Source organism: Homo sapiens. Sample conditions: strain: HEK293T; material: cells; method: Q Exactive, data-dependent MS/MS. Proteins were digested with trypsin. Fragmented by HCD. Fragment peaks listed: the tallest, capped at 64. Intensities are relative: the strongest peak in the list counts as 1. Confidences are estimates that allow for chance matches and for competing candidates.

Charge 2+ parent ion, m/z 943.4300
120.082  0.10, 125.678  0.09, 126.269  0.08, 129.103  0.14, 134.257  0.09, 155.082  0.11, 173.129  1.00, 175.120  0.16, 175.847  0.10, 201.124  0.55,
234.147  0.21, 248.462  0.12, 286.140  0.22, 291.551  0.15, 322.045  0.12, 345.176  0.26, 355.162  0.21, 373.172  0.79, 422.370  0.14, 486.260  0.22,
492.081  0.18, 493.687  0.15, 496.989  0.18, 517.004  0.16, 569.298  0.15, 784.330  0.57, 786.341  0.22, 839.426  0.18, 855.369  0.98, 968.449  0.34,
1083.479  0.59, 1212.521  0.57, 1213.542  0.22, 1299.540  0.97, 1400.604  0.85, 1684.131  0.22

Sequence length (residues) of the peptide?
Length: 17 residues.

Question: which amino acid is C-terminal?
The residue is lysine (K).

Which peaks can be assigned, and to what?
  234.147 y2
  784.330 y6
  855.369 y7
  968.449 y8
  1083.479 y9
  1212.521 y10
  1400.604 y12
  201.124 b2
  373.172 b4
  486.260 b5
  129.103 y1-H2O
  345.176 y3-H2O
  355.162 b4-H2O
  569.298 b6-H2O
  173.129 a2
  286.140 int(LGD)
  120.082 immonium F

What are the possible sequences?
SLGDLTSEDIAC[Carbamidomethyl]NFESK
Probability correct: 0.99

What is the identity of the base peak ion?
You are looking at a2 at m/z 173.129, which corresponds to the first 2 residues (SL), charge 1+, minus CO.

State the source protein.
1-phosphatidylinositol 4,5-bisphosphate phosphodiesterase eta-1 (PLCH1, Q4KWH8), residues 1494 to 1510.